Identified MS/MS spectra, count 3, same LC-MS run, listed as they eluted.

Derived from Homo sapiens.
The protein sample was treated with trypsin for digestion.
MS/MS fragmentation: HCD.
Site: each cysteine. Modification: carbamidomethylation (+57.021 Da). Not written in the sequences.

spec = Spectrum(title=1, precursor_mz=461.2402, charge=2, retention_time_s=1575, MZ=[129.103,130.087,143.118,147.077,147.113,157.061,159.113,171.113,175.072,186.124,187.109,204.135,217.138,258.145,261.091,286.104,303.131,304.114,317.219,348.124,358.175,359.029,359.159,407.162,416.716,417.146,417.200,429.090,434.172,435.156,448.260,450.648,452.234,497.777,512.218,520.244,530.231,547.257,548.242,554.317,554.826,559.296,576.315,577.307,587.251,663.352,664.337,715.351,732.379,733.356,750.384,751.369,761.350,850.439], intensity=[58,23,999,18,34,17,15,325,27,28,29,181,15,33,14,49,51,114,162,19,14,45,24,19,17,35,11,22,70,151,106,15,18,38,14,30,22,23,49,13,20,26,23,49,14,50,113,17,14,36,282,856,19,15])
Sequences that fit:
1. AVSSQ(+0.98)MIGK: 99%
Monoisotopic mass: 920.4637 Da; From protein: Succinate--CoA ligase [ADP-forming] subunit beta, mitochondrial (SUCLA2, Q9P2R7)
Ions assigned: 147.11 is y1, 204.14 is y2, 317.22 is y3, 448.26 is y4, 577.31 is y5, 664.34 is y6, 751.37 is y7, 850.44 is y8, 171.11 is b2, 258.15 is b3, 129.10 is y1-H2O, 130.09 is y1-NH3, 186.12 is y2-H2O, 187.11 is y2-NH3, 733.36 is y7-H2O, 416.72 is y8-H2O++, 587.25 is b6-H2O, 143.12 is a2, 452.23 is prec-H2O++, 147.08 is internal SS-CO, 157.06 is internal SS-H2O, 175.07 is internal SS, 261.09 is internal Q(+0.98)M, 286.10 is internal SSQ(+0.98)-H2O, 304.11 is internal SSQ(+0.98), 348.12 is internal SQ(+0.98)M, 435.16 is internal SSQ(+0.98)M

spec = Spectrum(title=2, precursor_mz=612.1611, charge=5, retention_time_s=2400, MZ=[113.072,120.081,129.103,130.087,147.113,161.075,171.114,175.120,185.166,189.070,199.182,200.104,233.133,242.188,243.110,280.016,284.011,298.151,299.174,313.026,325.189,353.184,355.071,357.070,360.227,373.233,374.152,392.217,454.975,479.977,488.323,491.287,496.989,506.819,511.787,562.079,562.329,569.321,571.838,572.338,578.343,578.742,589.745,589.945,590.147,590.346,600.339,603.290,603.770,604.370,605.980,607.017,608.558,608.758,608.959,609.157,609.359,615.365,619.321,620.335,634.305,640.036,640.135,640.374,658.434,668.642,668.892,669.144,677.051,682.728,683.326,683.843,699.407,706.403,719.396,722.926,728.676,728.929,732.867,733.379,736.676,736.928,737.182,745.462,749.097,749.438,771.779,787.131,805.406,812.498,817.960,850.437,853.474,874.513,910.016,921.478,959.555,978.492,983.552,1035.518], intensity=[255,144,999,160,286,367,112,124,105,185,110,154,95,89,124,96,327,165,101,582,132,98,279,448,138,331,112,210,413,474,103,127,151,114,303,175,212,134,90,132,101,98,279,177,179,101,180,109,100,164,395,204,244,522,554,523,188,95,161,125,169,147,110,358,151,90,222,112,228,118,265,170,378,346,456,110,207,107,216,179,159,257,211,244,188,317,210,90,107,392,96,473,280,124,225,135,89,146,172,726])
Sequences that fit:
1. LGSKDVVIKAQVLAGGRGKGTFESGLKGGVK: 99%
Monoisotopic mass: 3055.7506 Da; From protein: Succinate--CoA ligase [ADP-forming] subunit beta, mitochondrial (SUCLA2, Q9P2R7)
Ions assigned: 147.11 is y1, 360.23 is y4, 488.32 is y5, 658.43 is y7, 745.46 is y8, 373.23 is y8++, 874.51 is y9, 817.96 is y17++, 853.47 is y18++, 569.32 is y18+++, 910.02 is y19++, 607.02 is y19+++, 959.56 is y20++, 640.04 is y20+++, 682.73 is y21+++, 706.40 is y22+++, 749.10 is y23+++, 171.11 is b2, 600.34 is b6, 699.41 is b7, 812.50 is b8, 129.10 is y1-H2O, 130.09 is y1-NH3, 608.56 is prec-H2O^5, 608.76 is prec-NH3^5, 299.17 is internal AQV, 120.08 is imm F, 608.96 is prec-NH3^5 M+1, 609.16 is prec-NH3^5 M+2, 609.36 is prec-NH3^5 M+3, 749.44 is y23+++ M+1

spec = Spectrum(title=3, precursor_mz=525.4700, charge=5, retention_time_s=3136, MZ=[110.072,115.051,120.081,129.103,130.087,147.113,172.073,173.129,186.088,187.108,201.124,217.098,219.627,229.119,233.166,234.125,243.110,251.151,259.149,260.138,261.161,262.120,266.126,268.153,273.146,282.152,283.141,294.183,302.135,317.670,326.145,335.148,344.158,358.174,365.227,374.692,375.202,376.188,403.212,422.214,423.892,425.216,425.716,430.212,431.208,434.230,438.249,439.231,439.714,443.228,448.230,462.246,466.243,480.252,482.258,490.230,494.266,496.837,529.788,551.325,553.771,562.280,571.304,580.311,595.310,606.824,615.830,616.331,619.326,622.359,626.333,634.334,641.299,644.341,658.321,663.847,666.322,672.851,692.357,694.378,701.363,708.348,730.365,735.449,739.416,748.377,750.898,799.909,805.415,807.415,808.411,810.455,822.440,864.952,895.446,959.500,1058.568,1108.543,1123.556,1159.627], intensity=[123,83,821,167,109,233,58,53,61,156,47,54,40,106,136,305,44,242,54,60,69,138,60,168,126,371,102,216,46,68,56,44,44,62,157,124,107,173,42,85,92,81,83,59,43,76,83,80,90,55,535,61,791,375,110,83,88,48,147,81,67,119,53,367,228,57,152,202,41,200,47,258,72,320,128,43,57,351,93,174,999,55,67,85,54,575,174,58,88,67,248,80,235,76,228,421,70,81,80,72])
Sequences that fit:
1. LHGGTPANFLDVGGGATVHQVTEAFK: 90%
Monoisotopic mass: 2622.3190 Da; From protein: Succinate--CoA ligase [ADP-forming] subunit beta, mitochondrial (SUCLA2, Q9P2R7)
Ions assigned: 147.11 is y1, 294.18 is y2, 494.27 is y4, 595.31 is y5, 694.38 is y6, 822.44 is y7, 959.50 is y8, 480.25 is y8++, 1058.57 is y9, 529.79 is y9++, 580.31 is y10++, 615.83 is y11++, 644.34 is y12++, 672.85 is y13++, 701.36 is y14++, 750.90 is y15++, 808.41 is y16++, 864.95 is y17++, 251.15 is b2, 466.24 is b5, 282.15 is b6++, 634.33 is b7, 317.67 is b7++, 748.38 is b8, 374.69 is b8++, 895.45 is b9, 448.23 is b9++, 1123.56 is b11, 562.28 is b11++, 129.10 is y1-H2O, 130.09 is y1-NH3, 805.42 is y7-NH3, 403.21 is y7-NH3++, 571.30 is y10-H2O++, 606.82 is y11-H2O++, 663.85 is y13-H2O++, 692.36 is y14-H2O++, 273.15 is b6-H2O++, 730.37 is b8-H2O, 439.71 is b9-NH3++, 553.77 is b11-NH3++, 438.25 is a5, 115.05 is internal GG, 172.07 is internal GGG, 173.13 is internal TV-CO, 186.09 is internal AN, 201.12 is internal TV, 229.12 is internal LD, 233.17 is internal FL-CO, 234.13 is internal NF-CO, 243.11 is internal GGGA, 261.16 is internal FL, 262.12 is internal NF, 266.13 is internal HQ, 283.14 is internal PAN, 302.14 is internal TEA, 375.20 is internal NFL, 376.19 is internal FLD, 430.21 is internal PANF, 490.23 is internal NFLD, 658.32 is internal PANFLD, 110.07 is imm H, 120.08 is imm F, 616.33 is y11++ M+1